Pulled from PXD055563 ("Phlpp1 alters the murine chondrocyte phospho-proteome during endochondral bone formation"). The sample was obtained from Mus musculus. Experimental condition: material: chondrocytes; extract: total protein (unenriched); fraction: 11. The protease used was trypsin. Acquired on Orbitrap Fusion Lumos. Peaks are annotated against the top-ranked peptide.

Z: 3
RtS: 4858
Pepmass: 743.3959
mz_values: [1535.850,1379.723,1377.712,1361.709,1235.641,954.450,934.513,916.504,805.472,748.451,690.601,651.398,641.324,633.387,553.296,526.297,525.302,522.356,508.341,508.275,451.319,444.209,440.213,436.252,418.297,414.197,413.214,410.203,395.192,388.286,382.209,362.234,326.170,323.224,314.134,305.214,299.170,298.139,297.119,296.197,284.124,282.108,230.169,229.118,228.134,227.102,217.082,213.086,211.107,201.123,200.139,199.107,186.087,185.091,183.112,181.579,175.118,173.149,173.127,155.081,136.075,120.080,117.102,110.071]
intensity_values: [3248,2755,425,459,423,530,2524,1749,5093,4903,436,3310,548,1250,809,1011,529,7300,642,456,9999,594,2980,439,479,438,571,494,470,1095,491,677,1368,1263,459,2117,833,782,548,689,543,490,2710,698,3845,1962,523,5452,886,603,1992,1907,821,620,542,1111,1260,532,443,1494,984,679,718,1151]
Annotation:
internal-GP 155.081
internal-PD-CO 185.091
internal-AN 186.087
internal-TP 199.107
a2 200.139
internal-LD-CO 201.123
b2-NH3 211.107
internal-PD 213.086
internal-DT 217.082
internal-PE 227.102
b2 228.134
internal-LD 229.118
internal-EGP 284.124
internal-PEA 298.139
b3 299.170
intact tag 305.214
internal-DTP 314.134
internal-PDI 326.170
b4 413.214
internal-ANLD 414.197
internal-PDIN 440.213
internal-NLDT 444.209
y1 451.319
y2 522.356
b5 526.297
internal-PDINI 553.296
y3-H2O 633.387
b6 641.324
y3 651.398
y4 748.451
y5 805.472
y6-H2O 916.504
y6 934.513
b9 954.450
Suggested sequence: VQANLDTPDINIEGPEAK[TMTpro] [almost certain]
Modifications: a TMTpro tag on K18 | Molecular formula: C90[13C]7H159N23[15N]2O34 | Precursor mass error: +0.1 ppm | Cleavages seen: 12 of 17 | Source protein: AHNAK nucleoprotein (Ahnak, E9Q616) | Location: 4944-4961 | Neutral mass: 2227.166 Da | Residues the ladder does not order: V1-Q2, T7-D9, I10-I12